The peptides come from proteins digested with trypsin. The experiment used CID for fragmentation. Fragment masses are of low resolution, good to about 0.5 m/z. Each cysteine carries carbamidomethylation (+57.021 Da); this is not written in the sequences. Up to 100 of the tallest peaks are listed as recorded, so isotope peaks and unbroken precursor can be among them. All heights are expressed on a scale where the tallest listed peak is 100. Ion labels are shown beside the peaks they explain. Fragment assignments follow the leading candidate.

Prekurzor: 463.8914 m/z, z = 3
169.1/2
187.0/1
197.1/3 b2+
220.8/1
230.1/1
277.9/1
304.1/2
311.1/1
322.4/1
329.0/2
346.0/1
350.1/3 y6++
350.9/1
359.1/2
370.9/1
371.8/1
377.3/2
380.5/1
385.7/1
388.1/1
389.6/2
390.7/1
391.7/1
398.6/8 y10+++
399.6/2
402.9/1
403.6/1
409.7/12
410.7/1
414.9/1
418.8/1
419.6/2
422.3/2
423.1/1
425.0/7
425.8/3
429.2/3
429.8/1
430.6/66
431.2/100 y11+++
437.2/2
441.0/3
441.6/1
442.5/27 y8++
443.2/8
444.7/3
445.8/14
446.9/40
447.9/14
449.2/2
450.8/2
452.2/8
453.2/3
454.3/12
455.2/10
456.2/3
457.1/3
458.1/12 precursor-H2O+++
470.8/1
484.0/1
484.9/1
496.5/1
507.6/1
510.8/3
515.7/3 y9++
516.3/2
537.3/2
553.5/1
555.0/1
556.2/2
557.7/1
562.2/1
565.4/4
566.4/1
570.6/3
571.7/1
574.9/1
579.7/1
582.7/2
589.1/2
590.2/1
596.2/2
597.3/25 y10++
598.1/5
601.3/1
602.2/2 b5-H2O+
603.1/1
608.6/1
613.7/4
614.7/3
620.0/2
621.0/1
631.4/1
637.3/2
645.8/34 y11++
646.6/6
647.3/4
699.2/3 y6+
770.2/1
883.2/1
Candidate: VPYM[Oxidation]IASGNHER (70%) or VPYM[Oxidation]LASGNHER (30%)
The I/L forms fit the peaks equally well.
Neutral mass: 1388.652 Da